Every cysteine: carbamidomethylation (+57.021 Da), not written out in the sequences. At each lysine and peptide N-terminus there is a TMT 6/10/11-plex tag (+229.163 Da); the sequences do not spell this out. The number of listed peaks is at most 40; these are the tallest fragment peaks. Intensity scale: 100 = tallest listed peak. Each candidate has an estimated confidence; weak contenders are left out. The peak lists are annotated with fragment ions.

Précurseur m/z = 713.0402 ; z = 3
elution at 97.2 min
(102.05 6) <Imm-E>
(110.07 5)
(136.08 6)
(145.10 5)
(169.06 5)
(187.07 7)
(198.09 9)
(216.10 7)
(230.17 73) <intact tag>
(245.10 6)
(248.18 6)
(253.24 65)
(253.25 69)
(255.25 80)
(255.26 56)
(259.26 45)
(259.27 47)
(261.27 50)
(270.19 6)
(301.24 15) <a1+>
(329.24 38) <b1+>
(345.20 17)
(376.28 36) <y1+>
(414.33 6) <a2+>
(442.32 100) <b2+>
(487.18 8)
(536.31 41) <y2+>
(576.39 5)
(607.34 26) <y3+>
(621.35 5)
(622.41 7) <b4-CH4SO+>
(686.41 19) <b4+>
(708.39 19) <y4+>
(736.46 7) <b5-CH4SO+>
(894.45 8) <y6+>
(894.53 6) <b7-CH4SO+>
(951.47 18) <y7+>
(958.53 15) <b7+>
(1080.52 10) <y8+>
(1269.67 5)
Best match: VLPM(ox)NTGVEGGETACK, probability 99%
Modified residues: oxidation on M4; Elemental formula: C84[13C]8H155N21[15N]2O30S2; Calculated monoisotopic mass: 2136.0961 Da; Mass error: +1.3 ppm; Share of listed intensity explained: 47%; Order taken from the database: P3-M4, N5-G7, G11-E12

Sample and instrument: Biological source: Mytilus galloprovincialis. Recorded for this sample: material: oocytes; multiplexed conditions: seawater control, DMSO 1.5 M, ethylene glycol 1.5 M, each cryoprotectant with flash freezing or monitored slow freezing; fraction: 4. Digestion protease: trypsin. The instrument was LTQ Orbitrap Elite.